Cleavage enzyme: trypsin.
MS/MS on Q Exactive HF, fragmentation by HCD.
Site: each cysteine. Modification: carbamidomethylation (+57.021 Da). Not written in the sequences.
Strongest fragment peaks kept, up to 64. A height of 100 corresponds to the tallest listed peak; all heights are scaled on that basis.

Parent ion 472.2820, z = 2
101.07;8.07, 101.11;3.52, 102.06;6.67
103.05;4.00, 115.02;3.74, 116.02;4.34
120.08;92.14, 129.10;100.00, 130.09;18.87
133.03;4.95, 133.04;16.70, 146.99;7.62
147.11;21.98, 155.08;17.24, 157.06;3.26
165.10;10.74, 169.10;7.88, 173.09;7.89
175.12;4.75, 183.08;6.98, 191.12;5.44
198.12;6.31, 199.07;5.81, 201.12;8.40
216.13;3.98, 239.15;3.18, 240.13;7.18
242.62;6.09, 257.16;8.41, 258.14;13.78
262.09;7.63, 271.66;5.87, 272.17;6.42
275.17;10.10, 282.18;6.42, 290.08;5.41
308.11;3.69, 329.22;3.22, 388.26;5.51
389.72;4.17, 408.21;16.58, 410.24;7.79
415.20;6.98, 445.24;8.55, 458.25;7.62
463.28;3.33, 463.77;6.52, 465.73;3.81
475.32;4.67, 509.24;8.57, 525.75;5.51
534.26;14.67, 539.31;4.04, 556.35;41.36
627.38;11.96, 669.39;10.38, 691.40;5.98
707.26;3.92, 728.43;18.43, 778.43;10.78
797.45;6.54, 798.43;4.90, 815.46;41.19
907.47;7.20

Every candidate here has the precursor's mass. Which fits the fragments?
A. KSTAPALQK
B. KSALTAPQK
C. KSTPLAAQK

Answer: A
Matched b and y ions stand at 10 for A, 7 for B and 8 for C.

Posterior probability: 0.99
Ion assignments:
mz,ion
101.07,Q immonium
101.11,a1
129.10,y1-H2O
130.09,y1-NH3
147.11,y1
198.12,b2-H2O
216.13,b2
240.13,int. APA
257.16,y2-H2O
258.14,y2-NH3
275.17,y2
282.18,int. PAL
388.26,y3
410.24,int. PALQ
463.28,precursor-H2O++
463.77,precursor-NH3++
556.35,y5
627.38,y6
669.39,b7
728.43,y7
797.45,b8
798.43,y8-NH3
815.46,y8